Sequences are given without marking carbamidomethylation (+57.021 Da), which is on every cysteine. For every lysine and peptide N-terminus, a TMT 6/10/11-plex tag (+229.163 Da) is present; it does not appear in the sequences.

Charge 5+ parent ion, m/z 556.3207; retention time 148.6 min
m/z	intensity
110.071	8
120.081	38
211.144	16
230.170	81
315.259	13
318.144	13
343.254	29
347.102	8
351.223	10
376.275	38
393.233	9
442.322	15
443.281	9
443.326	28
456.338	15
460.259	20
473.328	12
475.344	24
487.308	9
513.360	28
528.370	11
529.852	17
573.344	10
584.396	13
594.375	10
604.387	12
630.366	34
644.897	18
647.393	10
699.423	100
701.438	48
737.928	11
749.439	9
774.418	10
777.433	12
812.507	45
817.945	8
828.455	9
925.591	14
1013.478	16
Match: ILGADLIFACGETEKPEVK
Posterior probability: 0.99
PTMs: only the fixed ones; Calculated monoisotopic mass: 2776.5653 Da; Error: +0.6 ppm; Explained intensity: 70%; Bond coverage: 16 of 18; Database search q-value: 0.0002; Precursor neutral mass: 2776.567 Da
Peaks accounted for: 120.081 is imm(F), 230.170 is whole tag, 315.259 is a1, 343.254 is b1, 347.102 is internal CGE, 351.223 is y4++, 376.275 is y1, 456.338 is b2, 475.344 is y2, 487.308 is internal EK, 513.360 is b3, 529.852 is y5++, 584.396 is b4, 594.375 is y6++, 604.387 is y3, 644.897 is y7++, 699.423 is b5, 701.438 is y4, 737.928 is y9++, 812.507 is b6, 817.945 is y10++, 925.591 is b7

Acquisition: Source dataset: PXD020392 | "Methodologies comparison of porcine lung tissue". The specimen is from Sus scrofa domesticus. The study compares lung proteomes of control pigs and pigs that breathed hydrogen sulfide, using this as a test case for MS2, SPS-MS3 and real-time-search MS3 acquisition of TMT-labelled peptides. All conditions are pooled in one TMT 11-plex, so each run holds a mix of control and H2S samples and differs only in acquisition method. Conditions of this sample: material: lung tissue; tmt mix: control and hydrogen sulfide inhalation lung samples; fraction: fraction 4. Protease: trypsin. Setup: Orbitrap Fusion Lumos, HCD.